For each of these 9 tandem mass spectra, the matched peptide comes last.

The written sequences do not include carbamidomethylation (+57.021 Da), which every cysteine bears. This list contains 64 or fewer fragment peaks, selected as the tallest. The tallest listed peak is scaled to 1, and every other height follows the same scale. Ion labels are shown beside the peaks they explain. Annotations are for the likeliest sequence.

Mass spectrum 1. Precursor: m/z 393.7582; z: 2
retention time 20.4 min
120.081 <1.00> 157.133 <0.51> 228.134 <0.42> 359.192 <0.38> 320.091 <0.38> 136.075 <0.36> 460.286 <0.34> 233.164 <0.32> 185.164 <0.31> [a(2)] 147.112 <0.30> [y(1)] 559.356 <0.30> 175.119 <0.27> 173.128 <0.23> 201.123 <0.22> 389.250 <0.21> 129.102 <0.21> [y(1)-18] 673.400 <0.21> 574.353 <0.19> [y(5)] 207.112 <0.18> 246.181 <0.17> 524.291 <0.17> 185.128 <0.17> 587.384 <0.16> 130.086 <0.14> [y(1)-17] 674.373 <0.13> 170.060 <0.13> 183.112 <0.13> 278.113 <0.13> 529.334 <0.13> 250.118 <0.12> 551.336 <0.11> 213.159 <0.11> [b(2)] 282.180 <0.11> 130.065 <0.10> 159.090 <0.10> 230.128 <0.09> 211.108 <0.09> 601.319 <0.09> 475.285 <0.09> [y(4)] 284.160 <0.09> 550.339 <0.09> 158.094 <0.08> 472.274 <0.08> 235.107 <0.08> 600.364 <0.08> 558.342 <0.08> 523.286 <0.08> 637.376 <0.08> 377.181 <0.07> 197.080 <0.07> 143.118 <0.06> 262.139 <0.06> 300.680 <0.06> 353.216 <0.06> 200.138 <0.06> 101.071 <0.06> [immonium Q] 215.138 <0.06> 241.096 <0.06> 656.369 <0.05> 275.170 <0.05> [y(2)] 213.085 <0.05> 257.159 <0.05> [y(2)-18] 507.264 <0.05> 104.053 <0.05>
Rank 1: VLVSLQK
Confidence: fairly confident
Alternatives: nothing close
Precursor neutral mass: 785.502 Da | Order taken from the database: V1-L2, S4-L5

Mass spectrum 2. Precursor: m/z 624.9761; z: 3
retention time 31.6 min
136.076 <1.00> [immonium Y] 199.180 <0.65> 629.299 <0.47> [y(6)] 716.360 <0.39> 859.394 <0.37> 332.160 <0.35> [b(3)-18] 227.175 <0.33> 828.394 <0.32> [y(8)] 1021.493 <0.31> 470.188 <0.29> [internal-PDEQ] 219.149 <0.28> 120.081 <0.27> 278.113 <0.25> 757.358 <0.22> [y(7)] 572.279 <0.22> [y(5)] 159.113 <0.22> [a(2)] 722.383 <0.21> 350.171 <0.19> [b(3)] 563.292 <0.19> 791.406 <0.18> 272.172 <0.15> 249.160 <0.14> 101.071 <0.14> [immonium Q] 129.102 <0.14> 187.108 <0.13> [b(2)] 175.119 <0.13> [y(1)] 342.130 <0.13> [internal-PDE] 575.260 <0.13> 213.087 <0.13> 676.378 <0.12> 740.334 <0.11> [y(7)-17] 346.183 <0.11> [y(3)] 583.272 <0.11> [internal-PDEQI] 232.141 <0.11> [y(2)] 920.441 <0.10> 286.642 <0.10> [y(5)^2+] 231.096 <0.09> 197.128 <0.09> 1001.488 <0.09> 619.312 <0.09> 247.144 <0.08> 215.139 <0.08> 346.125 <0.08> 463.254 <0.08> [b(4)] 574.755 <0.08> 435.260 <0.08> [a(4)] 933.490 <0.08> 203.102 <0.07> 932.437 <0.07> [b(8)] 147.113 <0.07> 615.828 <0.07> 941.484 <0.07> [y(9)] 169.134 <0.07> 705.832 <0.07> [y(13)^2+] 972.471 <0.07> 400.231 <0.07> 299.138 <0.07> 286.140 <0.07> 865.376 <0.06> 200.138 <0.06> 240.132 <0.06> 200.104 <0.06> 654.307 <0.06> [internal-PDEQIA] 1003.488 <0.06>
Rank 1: VSYIPDEQIAQGPENGR
Confidence: confident
Alternatives: nothing close
Precursor neutral mass: 1871.906 Da | Order taken from the database: V1-S2, P5-Q8, P13-E14

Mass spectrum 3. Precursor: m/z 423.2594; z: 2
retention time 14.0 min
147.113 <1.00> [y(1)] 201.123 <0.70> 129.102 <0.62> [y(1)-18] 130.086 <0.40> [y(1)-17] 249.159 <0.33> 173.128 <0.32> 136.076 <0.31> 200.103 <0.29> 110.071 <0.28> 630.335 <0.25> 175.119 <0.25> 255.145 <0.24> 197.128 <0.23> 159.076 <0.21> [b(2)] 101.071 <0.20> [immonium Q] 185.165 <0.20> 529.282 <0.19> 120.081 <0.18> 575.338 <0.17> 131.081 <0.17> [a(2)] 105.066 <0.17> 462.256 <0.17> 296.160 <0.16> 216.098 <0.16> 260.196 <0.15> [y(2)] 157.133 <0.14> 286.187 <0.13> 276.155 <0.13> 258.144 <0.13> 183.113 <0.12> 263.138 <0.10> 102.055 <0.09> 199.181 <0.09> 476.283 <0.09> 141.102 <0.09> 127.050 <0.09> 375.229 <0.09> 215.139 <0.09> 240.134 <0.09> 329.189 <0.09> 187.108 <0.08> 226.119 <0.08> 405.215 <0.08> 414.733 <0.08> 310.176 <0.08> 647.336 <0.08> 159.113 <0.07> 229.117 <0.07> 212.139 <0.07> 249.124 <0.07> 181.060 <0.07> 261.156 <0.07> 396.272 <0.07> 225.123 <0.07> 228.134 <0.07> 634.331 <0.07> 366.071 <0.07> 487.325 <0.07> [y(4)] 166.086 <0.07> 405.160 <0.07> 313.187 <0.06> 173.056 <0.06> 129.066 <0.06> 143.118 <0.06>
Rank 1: TGTVQVLK
Confidence: confident
Alternatives: nothing close
Precursor neutral mass: 844.504 Da | Order taken from the database: T1-G2, T3-V4, Q5-V6

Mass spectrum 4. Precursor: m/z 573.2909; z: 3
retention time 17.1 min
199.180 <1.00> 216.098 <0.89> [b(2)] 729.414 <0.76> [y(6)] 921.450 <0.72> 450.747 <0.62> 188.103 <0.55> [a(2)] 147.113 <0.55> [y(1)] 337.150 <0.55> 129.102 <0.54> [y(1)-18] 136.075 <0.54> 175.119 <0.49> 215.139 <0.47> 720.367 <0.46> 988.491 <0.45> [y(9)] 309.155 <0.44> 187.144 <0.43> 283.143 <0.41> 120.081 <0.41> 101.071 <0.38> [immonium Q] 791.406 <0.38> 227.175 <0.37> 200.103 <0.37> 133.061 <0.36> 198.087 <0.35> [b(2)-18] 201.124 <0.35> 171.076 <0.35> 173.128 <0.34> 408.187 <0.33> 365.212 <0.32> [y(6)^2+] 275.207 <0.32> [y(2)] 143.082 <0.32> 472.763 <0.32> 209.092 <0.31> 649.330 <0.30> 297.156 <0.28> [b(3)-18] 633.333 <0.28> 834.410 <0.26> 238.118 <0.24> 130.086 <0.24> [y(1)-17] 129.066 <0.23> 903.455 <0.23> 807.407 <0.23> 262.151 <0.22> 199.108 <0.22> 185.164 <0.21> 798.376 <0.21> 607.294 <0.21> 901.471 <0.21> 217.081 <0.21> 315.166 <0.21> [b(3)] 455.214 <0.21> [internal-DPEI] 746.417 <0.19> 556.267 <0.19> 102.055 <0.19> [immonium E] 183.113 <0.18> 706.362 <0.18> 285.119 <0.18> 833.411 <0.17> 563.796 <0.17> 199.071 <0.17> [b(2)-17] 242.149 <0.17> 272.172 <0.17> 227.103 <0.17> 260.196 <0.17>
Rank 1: NTVSQSISGDPEIDKK
Confidence: fairly confident
Alternatives: nothing close
Precursor neutral mass: 1716.851 Da | Order taken from the database: N1-T2, S4-I7, S8-D10, P11-D14

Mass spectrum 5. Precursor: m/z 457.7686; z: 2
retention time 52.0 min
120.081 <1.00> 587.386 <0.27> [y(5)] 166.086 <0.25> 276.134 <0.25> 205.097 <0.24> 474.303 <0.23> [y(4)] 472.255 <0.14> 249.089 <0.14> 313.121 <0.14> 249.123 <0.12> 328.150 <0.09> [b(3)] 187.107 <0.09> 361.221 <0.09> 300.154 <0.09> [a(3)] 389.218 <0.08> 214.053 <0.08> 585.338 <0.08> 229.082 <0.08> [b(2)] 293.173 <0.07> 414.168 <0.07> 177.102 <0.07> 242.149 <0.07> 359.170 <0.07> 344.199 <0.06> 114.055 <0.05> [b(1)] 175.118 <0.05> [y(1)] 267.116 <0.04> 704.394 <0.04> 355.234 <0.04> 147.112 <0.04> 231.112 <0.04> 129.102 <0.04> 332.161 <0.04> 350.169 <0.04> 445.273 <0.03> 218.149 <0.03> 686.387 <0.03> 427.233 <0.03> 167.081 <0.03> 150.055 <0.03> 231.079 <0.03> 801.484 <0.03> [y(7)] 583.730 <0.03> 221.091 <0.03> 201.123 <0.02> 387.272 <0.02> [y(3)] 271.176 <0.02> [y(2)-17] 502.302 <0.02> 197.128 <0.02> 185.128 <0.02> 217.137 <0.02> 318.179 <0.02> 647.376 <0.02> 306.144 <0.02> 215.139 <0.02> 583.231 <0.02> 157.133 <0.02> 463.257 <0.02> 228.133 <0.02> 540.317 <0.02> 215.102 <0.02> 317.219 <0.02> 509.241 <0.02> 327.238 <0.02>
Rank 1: [Acetyl]-ADVLSVLR
Confidence: confident
Alternatives: nothing close
Precursor neutral mass: 913.523 Da | Order taken from the database: V6-L7

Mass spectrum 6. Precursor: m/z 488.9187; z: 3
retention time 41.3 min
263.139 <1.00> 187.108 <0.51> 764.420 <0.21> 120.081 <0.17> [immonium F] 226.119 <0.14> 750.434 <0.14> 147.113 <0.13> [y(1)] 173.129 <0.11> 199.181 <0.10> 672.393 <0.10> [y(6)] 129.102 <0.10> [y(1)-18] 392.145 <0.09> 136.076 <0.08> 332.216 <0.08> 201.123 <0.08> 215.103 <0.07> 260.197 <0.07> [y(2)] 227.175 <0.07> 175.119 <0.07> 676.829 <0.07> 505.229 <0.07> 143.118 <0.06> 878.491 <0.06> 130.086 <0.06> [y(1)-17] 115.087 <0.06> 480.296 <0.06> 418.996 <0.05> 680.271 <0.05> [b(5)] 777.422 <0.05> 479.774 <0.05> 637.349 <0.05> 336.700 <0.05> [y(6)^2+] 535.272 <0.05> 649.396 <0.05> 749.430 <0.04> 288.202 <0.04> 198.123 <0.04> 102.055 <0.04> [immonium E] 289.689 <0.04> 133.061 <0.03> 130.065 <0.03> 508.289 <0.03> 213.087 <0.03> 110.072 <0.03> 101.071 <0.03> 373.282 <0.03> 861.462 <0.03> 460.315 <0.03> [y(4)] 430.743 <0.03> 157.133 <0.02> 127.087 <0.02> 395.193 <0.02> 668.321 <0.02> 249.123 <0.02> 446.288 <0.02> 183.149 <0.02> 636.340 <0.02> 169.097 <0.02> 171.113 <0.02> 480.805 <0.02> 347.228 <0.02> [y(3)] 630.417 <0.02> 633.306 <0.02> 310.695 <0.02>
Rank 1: KFDCELPDISLK
Confidence: fairly confident
Alternatives: nothing close
Precursor neutral mass: 1463.734 Da | Order taken from the database: K1-E5, P7-D8

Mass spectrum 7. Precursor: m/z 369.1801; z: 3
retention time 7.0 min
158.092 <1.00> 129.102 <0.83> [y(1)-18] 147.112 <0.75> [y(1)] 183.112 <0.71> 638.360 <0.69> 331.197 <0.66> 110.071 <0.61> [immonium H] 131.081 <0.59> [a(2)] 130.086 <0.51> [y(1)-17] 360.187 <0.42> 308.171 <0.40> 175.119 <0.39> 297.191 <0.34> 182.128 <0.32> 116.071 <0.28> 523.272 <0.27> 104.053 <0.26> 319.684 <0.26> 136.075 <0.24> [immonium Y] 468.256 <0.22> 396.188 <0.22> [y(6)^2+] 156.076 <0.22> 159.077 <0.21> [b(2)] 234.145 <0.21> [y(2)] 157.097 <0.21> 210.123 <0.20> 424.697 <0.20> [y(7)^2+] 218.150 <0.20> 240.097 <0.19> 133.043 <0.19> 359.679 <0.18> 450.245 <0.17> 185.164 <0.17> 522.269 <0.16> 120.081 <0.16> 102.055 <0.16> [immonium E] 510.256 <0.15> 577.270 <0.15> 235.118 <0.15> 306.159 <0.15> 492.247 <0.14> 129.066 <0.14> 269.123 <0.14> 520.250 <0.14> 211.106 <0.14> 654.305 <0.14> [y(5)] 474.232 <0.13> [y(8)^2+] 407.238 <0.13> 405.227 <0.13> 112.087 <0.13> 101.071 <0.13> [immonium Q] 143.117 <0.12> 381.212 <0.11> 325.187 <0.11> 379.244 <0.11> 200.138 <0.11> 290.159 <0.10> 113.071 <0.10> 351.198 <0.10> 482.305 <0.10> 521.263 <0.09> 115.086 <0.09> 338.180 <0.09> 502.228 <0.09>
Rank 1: SAVGHEYQSK
Confidence: confident
Alternatives: nothing close
Precursor neutral mass: 1104.518 Da | Order taken from the database: S1-A2, E6-Q8

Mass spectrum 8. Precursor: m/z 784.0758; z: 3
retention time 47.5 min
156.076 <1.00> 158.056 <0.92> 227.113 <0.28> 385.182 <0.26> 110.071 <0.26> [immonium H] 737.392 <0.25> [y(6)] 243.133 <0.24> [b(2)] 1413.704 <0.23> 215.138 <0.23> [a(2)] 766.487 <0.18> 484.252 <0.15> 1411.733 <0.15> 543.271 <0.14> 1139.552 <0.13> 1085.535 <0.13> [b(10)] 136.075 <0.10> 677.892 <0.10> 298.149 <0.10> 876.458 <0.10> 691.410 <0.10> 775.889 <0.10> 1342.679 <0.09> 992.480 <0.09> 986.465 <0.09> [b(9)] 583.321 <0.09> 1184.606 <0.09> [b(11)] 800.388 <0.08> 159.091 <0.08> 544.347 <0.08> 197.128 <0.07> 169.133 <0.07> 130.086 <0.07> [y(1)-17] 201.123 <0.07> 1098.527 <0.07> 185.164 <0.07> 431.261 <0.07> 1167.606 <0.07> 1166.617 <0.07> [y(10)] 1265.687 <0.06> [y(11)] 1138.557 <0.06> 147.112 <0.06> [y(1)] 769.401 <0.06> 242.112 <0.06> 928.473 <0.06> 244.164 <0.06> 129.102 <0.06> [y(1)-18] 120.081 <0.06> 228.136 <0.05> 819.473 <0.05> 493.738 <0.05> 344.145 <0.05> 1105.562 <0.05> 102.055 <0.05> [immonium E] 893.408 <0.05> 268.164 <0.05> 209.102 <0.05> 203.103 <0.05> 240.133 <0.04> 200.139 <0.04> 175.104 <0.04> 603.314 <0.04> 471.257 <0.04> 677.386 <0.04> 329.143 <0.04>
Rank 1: IEESAIDEVVVTNTIPHEVQK
Confidence: fairly confident
Alternatives: nothing close
Precursor neutral mass: 2349.206 Da | Order taken from the database: I1-E2, E3-V9, T12-I15, P16-Q20

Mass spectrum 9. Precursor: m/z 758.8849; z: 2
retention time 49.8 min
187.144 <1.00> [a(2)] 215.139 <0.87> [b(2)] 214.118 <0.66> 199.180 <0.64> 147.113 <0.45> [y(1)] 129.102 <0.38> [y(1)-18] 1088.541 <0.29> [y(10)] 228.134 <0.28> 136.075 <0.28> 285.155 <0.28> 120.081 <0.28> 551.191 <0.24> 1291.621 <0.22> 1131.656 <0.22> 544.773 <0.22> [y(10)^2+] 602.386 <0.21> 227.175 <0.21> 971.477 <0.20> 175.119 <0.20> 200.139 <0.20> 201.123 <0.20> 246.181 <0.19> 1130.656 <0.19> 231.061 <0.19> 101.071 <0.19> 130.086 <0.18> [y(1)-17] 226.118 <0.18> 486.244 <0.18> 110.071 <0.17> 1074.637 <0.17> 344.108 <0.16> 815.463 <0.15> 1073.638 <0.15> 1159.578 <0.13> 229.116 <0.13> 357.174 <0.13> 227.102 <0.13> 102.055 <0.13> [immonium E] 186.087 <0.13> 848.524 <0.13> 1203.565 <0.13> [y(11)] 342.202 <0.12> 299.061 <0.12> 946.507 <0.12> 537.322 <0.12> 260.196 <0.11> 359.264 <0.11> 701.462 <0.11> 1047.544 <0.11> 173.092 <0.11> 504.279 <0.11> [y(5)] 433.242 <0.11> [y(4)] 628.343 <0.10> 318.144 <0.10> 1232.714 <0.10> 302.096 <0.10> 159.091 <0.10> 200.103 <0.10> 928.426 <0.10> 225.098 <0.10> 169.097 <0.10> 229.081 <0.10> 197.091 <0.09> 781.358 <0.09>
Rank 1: TLVDPENMLATANK
Confidence: fairly confident
Alternatives: nothing close
Precursor neutral mass: 1515.755 Da | Order taken from the database: T1-L2, P5-L9, T11-N13

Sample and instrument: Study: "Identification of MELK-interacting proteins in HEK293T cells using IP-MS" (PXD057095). organism=Homo sapiens. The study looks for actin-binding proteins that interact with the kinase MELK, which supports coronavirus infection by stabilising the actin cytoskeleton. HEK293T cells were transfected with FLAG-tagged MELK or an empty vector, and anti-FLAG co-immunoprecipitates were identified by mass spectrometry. The sample: strain: HEK293T; material: cell lysate; extract: anti-FLAG immunoprecipitate, 3×FLAG peptide eluate; time: 48 h after transfection. Peptides were produced with trypsin as the protease. Fragmentation was carried out by HCD, with Q Exactive HF as the instrument.